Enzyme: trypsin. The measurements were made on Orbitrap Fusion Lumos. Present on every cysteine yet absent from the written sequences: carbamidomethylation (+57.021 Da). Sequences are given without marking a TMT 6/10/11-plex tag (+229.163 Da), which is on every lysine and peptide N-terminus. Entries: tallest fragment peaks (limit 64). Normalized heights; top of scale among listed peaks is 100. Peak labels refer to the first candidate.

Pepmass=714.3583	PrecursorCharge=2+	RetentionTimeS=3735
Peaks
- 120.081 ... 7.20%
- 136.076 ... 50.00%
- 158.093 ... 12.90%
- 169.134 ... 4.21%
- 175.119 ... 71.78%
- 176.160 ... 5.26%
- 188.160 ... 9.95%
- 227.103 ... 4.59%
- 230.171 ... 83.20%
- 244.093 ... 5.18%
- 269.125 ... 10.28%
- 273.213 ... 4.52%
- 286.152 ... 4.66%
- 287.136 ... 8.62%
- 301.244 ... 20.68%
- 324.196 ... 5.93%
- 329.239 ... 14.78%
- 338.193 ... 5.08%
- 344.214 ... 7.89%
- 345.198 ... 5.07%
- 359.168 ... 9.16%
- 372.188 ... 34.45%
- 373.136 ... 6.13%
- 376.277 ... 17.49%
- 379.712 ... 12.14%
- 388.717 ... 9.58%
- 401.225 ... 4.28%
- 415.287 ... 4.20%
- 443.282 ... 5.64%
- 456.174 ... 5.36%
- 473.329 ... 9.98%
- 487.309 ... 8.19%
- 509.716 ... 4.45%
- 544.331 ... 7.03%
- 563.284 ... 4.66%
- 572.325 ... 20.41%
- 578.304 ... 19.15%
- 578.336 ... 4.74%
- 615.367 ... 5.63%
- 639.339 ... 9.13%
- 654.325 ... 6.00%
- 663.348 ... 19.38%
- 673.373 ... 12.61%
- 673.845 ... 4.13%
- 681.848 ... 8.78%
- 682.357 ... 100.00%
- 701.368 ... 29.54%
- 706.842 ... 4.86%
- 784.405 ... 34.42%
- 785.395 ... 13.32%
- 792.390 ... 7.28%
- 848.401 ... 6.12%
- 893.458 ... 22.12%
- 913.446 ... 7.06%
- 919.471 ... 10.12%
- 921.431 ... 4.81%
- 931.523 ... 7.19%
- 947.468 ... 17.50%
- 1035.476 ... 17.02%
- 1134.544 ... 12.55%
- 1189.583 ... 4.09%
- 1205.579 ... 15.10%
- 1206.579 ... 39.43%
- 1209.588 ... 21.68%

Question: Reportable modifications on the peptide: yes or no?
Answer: Yes. Modification entry: oxidation on M5.

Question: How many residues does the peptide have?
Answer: Its length is 9 residues.

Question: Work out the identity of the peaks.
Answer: y(1) (175.119), b(1) (329.239), b(2) (443.282), b(3) (572.325), b(4) (701.368), b(5) (848.401), y(1)-NH3 (158.093), y(2)-H2O (286.152), y(2)-NH3 (287.136), y(4)-NH3 (563.284), y(5)-CH4SO (663.348), y(6)-CH4SO (792.390), y(7)-CH4SO (921.431), y(8)-CH4SO (1035.476), b(5)-CH4SO (784.405), b(6)-CH4SO (947.468), a(1) (301.244), a(2) (415.287), a(3) (544.331), a(4) (673.373), precursor-CH4SO++ (682.357), internal-NEE (373.136), imm. Y (136.076), tag ion (230.171)

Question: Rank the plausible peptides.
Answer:
  VNEEM(ox)YIER, confident

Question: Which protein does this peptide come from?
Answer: Calcium-dependent secretion activator 1 (Cadps, Q80TJ1), residues 1250 to 1258.